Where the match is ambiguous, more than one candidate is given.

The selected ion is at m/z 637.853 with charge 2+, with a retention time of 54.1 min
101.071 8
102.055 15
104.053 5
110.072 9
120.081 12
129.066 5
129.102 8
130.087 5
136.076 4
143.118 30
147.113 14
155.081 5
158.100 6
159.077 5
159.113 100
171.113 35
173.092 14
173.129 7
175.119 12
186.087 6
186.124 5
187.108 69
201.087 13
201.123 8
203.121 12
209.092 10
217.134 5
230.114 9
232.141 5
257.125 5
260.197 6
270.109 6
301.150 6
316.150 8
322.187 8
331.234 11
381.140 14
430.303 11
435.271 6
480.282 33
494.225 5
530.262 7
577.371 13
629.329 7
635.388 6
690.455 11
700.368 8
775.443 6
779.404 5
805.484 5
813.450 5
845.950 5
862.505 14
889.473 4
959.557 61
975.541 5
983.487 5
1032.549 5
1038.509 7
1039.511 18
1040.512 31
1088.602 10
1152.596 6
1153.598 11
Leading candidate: SVEPGDLFVALK (prob. 0.99)
Modifications: none | Chemical formula: C59H95N13O18 | Explained intensity: 61% | Protein match: UDP-N-acetylmuramoyl-tripeptide--D-alanyl-D-alanine ligase (murF, Q0K6M0) | Taxon: Cupriavidus necator
Ions assigned: 102.055 (imm E); 120.081 (imm F); 129.102 (y1-H2O+); 130.087 (y1-NH3+); 143.118 (int(VA-CO)); 147.113 (y1+); 155.081 (int(PG)); 159.113 (a2+); 171.113 (int(VA)); 187.108 (b2+); 260.197 (y2+); 270.109 (int(PGD)); 316.150 (b3+); 331.234 (y3+); 430.303 (y4+); 480.282 (y9++); 530.262 (int(PGDLF)); 577.371 (y5+); 629.329 (int(PGDLFV)); 690.455 (y6+); 805.484 (y7+); 862.505 (y8+); 959.557 (y9+); 1088.602 (y10+)

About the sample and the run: Sample from Cupriavidus necator H16. Recorded for this sample: strain: H16 (DSM 428); genome: GCA_000009285.2; material: whole cells; setting: chemostat steady state; medium: minimal medium, ammonium limitation (fructose carbon source); dilution rate: 0.25 per hour. For digestion, trypsin was used. Instrument and fragmentation method: Q Exactive HF, HCD.